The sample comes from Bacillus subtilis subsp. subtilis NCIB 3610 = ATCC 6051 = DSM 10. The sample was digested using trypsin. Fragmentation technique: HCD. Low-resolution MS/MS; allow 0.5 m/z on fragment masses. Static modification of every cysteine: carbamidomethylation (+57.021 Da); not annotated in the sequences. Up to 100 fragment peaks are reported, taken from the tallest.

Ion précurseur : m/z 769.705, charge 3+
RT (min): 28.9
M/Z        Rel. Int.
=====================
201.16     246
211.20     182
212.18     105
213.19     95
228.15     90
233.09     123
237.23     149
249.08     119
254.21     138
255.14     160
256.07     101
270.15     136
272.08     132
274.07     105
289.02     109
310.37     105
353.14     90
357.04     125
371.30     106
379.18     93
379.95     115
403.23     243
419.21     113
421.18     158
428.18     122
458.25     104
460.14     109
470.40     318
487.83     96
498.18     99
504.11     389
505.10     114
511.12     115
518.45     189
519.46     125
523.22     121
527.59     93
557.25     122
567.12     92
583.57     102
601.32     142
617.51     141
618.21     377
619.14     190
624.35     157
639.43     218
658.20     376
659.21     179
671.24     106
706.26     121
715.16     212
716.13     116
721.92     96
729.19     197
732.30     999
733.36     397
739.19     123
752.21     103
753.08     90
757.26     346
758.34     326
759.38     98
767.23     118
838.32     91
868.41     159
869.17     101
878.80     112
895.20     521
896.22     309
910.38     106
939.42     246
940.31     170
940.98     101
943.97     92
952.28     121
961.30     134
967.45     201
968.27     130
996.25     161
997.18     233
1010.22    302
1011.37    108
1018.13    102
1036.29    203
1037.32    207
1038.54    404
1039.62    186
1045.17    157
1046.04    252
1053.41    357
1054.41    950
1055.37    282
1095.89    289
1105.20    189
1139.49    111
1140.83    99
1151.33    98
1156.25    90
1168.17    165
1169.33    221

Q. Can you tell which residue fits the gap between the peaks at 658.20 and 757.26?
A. The separation is 99.06, consistent with valine (V) at residue mass 99.07.

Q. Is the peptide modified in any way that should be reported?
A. No, there is none to report.

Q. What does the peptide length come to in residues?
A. Residues: 21.

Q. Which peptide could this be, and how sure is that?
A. VTADDRVPLATDGTYNNTNNR (prob. 99%)

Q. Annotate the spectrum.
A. y6 (732.30) | y19 2+ (1054.41) | y7 (895.20) | b10 (1038.54) | y6 M+1 (733.36) | y4 (504.11) | y5 (618.21) | b6 (658.20) | y9 (1053.41) | b7 (757.26) | y7 M+1 (896.22) | b19 2+ (1010.22) | b2 (201.16) | y3 (403.23) | b9 (967.45) | y5 M+1 (619.14) | b10 M+1 (1039.62) | b6 M+1 (659.21) | y8 (996.25) | b3 (272.08) | b9 M+1 (968.27) | y4 M+1 (505.10) | b11 (1139.49) | y2 (289.02) | b7 2+ (379.18)

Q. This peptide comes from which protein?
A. Sporulation cortex protein CoxA (coxA, P94446), residues 84 to 104.